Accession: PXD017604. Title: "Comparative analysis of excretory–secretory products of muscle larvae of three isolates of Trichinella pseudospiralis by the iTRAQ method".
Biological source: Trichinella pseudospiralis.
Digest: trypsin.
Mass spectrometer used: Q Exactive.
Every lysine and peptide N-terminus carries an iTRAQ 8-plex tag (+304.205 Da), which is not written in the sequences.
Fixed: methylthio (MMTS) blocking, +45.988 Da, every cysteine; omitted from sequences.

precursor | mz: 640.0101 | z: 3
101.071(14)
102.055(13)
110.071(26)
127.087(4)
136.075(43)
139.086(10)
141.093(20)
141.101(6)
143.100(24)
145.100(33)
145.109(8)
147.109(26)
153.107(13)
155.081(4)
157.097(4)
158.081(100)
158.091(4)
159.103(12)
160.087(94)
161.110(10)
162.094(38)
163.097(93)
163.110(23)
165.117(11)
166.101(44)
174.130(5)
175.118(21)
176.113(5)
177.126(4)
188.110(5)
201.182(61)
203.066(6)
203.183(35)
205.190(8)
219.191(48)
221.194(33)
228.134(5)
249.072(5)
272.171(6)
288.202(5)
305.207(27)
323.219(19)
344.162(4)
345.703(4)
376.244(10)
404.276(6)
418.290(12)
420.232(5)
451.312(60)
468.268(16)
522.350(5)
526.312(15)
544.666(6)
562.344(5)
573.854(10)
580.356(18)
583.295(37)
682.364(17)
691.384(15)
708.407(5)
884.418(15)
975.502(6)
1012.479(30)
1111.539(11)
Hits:
- YDVSDQVVQEK | 90%
Modified residues: only the fixed ones | Theoretical neutral mass: 1917.0305 Da | Precursor mass error: -11.5 ppm | Intensity explained: 26% | Stretches of unproven order: S4-D5
Peak labels:
- 101.07: immonium Q
- 102.06: immonium E
- 136.08: immonium Y
- 305.21: tag ion
- 345.70: y3-H2O(2+)
- 451.31: y1
- 468.27: b1
- 562.34: y2-H2O
- 580.36: y2
- 583.30: b2
- 682.36: b3
- 691.38: y3-NH3
- 708.41: y3
- 884.42: b5
- 1012.48: b6
- 1111.54: b7